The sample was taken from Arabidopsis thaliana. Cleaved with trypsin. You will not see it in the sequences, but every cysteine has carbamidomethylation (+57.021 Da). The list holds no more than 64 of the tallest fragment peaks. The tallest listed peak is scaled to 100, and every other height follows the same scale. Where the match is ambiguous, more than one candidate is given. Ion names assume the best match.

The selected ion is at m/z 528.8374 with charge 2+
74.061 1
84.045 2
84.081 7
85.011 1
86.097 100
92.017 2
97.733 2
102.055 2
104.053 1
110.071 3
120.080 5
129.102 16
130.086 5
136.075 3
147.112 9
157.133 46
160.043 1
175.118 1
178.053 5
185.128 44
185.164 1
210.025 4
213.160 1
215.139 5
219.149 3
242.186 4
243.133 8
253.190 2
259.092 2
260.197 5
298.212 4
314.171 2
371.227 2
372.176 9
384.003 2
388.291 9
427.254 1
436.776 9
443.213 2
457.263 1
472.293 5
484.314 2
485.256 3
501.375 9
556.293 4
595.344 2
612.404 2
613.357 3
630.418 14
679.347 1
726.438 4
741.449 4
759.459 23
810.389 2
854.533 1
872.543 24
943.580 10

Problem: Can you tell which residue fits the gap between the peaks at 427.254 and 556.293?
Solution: Between the peaks lies a gap of 129.039, matching glutamate (E), for which the residue mass is 129.043.

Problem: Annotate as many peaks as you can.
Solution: 147.112: y1 +K | 260.197: y2 +L | 388.291: y3 +K | 501.375: y4 +I | 630.418: y5 +E | 759.459: y6 +E | 872.543: y7 +L | 436.776: y7(2+) | 943.580: y8 +A | 472.293: y8(2+) | 185.128: b2 +LA | 298.212: b3 +L | 427.254: b4 +E | 556.293: b5 +E | 129.102: y1-18 | 130.086: y1-17 | 242.186: y2-18 | 612.404: y5-18 | 741.449: y6-18 | 371.227: y6-18(2+) | 854.533: y7-18 | 157.133: a2 | 215.139: int LE-28 | 243.133: int LE | 259.092: int EE | 314.171: int ALE | 372.176: int LEE | 443.213: int ALEE | 484.314: int EIKL | 485.256: int LEEI | 84.045: E-18 immonium | 84.081: K-17 immonium | 86.097: L/I immonium | 102.055: E immonium

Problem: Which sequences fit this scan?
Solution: LALEEIKLK [almost certain, 99%]